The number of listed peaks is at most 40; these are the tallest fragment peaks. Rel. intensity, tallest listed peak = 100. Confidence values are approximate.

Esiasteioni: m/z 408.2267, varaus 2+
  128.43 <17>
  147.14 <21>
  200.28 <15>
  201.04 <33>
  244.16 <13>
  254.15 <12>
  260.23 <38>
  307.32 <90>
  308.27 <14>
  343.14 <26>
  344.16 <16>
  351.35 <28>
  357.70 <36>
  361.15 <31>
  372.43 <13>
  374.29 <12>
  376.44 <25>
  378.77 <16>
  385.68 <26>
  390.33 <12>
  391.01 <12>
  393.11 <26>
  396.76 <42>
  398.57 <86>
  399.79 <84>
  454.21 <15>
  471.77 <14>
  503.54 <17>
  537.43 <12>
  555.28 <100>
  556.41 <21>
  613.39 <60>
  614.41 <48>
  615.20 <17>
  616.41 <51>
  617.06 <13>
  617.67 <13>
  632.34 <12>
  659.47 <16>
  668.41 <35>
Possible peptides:
1) M[Oxidation]IHGTIK (strong, 95%)
Molecular formula: C35H62N10O10S; Monoisotopic mass: 814.4371 Da; Error: +2.1 ppm; Protein: Condensin-2 complex subunit G2 (NCAPG2, Q86XI2); Location: 242-248; Species: Homo sapiens; Neutral mass: 814.439 Da
Peaks accounted for: 555.28 -> y5, 260.23 -> y2, 668.41 -> y6, 361.15 -> y3, 147.14 -> y1, 537.43 -> y5-H2O

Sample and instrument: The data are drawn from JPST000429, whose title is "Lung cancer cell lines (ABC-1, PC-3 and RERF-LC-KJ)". Sample from Homo sapiens. Sample details: strain: ABC-1; material: cells; health: lung adenocarcinoma. Digestion of the proteins employed trypsin. Fragment spectra were generated by CID and measured on LTQ Orbitrap. Low-resolution MS/MS; allow 0.5 m/z on fragment masses.